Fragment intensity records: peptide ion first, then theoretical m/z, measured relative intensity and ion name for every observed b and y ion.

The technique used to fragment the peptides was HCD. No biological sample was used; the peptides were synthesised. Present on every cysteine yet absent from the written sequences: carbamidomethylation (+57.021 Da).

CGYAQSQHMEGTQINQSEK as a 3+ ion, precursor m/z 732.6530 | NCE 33
m=147.113 i=148 y1+
m=218.059 i=857 b2+
m=276.155 i=84 y2+
m=363.187 i=252 y3+
m=381.123 i=999 b3+
m=452.160 i=128 b4+
m=466.688 i=84 b8++
m=491.246 i=126 y4+
m=532.208 i=27 b9++
m=580.218 i=66 b5+
m=596.729 i=18 b10++
m=605.289 i=469 y5+
m=667.250 i=26 b6+
m=701.325 i=272 y12++
m=718.373 i=263 y6+
m=739.793 i=32 b13++
m=795.309 i=28 b7+
m=808.870 i=287 y14++
m=846.432 i=136 y7+
m=872.900 i=192 y15++
m=908.418 i=615 y16++
m=947.479 i=78 y8+
m=989.950 i=267 y17++
m=1004.501 i=397 y9+
m=1018.461 i=227 y18++
m=1133.543 i=355 y10+
m=1264.584 i=276 y11+
m=1401.643 i=127 y12+

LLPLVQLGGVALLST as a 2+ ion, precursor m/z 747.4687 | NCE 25
m=120.066 i=306 y1+
m=207.098 i=999 y2+
m=227.175 i=549 b2+
m=320.182 i=213 y3+
m=324.228 i=177 b3+
m=437.312 i=240 b4+
m=536.381 i=409 b5+
m=664.439 i=286 b6+
m=777.523 i=363 b7+
m=891.566 i=183 b9+
m=958.557 i=173 y10+
m=990.635 i=259 b10+
m=1061.672 i=977 b11+
m=1174.756 i=912 b12+
m=1287.840 i=441 b13+

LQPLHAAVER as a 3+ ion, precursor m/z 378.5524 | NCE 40
m=175.119 i=630 y1+
m=242.150 i=129 b2+
m=304.162 i=86 y2+
m=341.685 i=495 y6++
m=398.227 i=39 y7++
m=403.230 i=147 y3+
m=474.267 i=483 y4+
m=545.304 i=999 y5+
m=682.363 i=341 y6+
m=795.447 i=136 y7+

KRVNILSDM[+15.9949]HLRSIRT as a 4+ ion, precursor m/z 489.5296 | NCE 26
m=120.066 i=122 y1+
m=249.661 i=12 b4++
m=306.203 i=109 b5++
m=343.859 i=10 y8+++
m=362.745 i=130 b6++
m=389.251 i=9 y3+
m=406.261 i=8 b7++
m=411.212 i=55 y10+++
m=441.767 i=10 y7++
m=448.907 i=58 y11+++
m=463.775 i=27 b8++
m=498.315 i=37 b4+
m=515.285 i=64 y8++
m=572.798 i=77 y9++
m=609.672 i=38 y15+++
m=611.399 i=111 b5+
m=616.314 i=999 y10++
m=672.856 i=236 y11++
m=729.398 i=21 y12++

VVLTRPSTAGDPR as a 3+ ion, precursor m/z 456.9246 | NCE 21
m=175.119 i=14 y1+
m=199.144 i=313 b2+
m=272.172 i=784 y2+
m=312.228 i=20 b3+
m=444.220 i=7 y4+
m=478.749 i=11 y9++
m=515.257 i=6 y5+
m=529.273 i=101 y10++
m=549.301 i=31 b11++
m=569.377 i=13 b5+
m=585.815 i=999 y11++
m=635.349 i=135 y12++
m=753.462 i=3 b7+
m=800.390 i=9 y8+
m=854.509 i=6 b8+

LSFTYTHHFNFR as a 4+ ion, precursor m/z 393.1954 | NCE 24
m=175.119 i=45 y1+
m=201.123 i=74 b2+
m=292.153 i=24 y4++
m=322.187 i=52 y2+
m=360.682 i=141 y5++
m=408.197 i=40 y9+++
m=429.212 i=231 y6++
m=436.230 i=75 y3+
m=457.219 i=88 y10+++
m=479.736 i=271 y7++
m=486.230 i=39 y11+++
m=561.267 i=395 y8++
m=583.299 i=172 y4+
m=611.791 i=999 y9++
m=612.303 i=944 b5+
m=685.325 i=69 y10++
m=720.358 i=285 y5+
m=857.417 i=57 y6+
m=958.464 i=68 y7+

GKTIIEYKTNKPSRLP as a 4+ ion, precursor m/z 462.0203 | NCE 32
m=116.071 i=66 y1+
m=186.124 i=324 b2+
m=229.155 i=13 y2+
m=285.174 i=363 y5++
m=287.171 i=63 b3+
m=347.545 i=19 y9+++
m=349.221 i=27 y6++
m=385.256 i=21 y3+
m=400.255 i=178 b4+
m=401.900 i=176 y10+++
m=406.243 i=14 y7++
m=456.767 i=156 y8++
m=472.288 i=297 y4+
m=482.609 i=115 y12+++
m=513.340 i=52 b5+
m=520.303 i=46 y13+++
m=520.814 i=275 y9++
m=553.986 i=68 y14+++
m=569.341 i=999 y5+
m=602.346 i=356 y10++
m=638.867 i=14 b11++
m=642.382 i=34 b6+
m=666.867 i=427 y11++
m=697.436 i=59 y6+
m=723.409 i=821 y12++
m=779.951 i=24 y13++
m=811.478 i=74 y7+
m=894.523 i=8 y15++
m=912.526 i=129 y8+
m=1040.621 i=15 y9+
m=1203.684 i=12 y10+

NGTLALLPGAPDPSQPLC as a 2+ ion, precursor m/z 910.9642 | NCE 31
m=179.048 i=432 y1+
m=273.119 i=106 b3+
m=292.133 i=268 y2+
m=386.203 i=120 b4+
m=389.185 i=999 y3+
m=570.325 i=203 b6+
m=683.409 i=140 b7+
m=701.329 i=511 y6+
m=913.408 i=254 y8+
m=1138.520 i=783 y11+
m=1251.604 i=132 y12+

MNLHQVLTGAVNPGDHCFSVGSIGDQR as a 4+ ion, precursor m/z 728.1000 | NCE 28
m=175.119 i=41 y1+
m=246.091 i=47 b2+
m=294.659 i=81 y5++
m=303.178 i=449 y2+
m=312.650 i=19 b5++
m=338.175 i=24 y6++
m=362.184 i=40 b6++
m=366.685 i=35 y7++
m=416.220 i=33 y8++
m=418.204 i=62 y3+
m=418.726 i=50 b7++
m=469.250 i=106 b8++
m=475.226 i=626 y4+
m=496.234 i=47 b4+
m=497.761 i=193 b9++
m=533.270 i=373 y10++
m=533.279 i=373 b10++
m=544.579 i=51 y15+++
m=582.813 i=95 b11++
m=588.310 i=143 y5+
m=624.292 i=93 b5+
m=639.835 i=61 b12++
m=675.342 i=191 y6+
m=681.815 i=58 y12++
m=723.361 i=289 b6+
m=732.363 i=631 y7+
m=739.328 i=32 y13++
m=767.839 i=68 y14++
m=816.365 i=999 y15++
m=831.432 i=112 y8+
m=836.445 i=178 b7+
m=873.387 i=569 y16++
m=888.770 i=25 y25+++
m=918.464 i=84 y9+
m=922.921 i=166 y17++
m=922.930 i=166 b17++
m=937.492 i=78 b8+
m=958.439 i=76 y18++
m=986.950 i=234 y19++
m=994.514 i=77 b9+
m=996.464 i=42 b18++
m=1037.474 i=201 y20++
m=1039.980 i=112 b19++
m=1065.532 i=330 y10+
m=1065.551 i=330 b10+
m=1118.025 i=30 b21++
m=1161.541 i=32 b22++
m=1164.619 i=86 b11+
m=1225.563 i=28 y11+
m=1278.662 i=39 b12+

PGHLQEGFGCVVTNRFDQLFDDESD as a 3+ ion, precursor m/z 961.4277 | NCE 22
m=134.045 i=117 y1+
m=221.077 i=323 y2+
m=465.146 i=94 y4+
m=580.173 i=174 y5+
m=591.772 i=92 b11++
m=641.306 i=180 b12++
m=727.242 i=224 y6+
m=826.902 i=133 b15++
m=840.326 i=139 y7+
m=900.436 i=207 b16++
m=957.949 i=350 b17++
m=1021.979 i=558 b18++
m=1078.521 i=999 b19++
m=1152.055 i=728 b20++
m=1209.568 i=263 b21++
m=1267.082 i=147 b22++
m=1331.603 i=400 b23++

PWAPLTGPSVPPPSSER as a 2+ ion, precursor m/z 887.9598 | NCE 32
m=175.119 i=43 y1+
m=284.139 i=467 b2+
m=355.176 i=429 b3+
m=391.194 i=7 y3+
m=452.229 i=46 b4+
m=478.226 i=8 y4+
m=526.772 i=9 y10++
m=565.313 i=55 b5+
m=575.278 i=37 y5+
m=666.361 i=38 b6+
m=672.331 i=95 y6+
m=710.875 i=187 y14++
m=723.382 i=61 b7+
m=746.394 i=76 y15++
m=769.384 i=999 y7+
m=868.452 i=44 y8+
m=907.467 i=12 b9+
m=955.484 i=31 y9+
m=1006.536 i=31 b10+
m=1052.537 i=245 y10+
m=1109.559 i=349 y11+
m=1210.606 i=173 y12+
m=1420.743 i=286 y14+
m=1491.780 i=61 y15+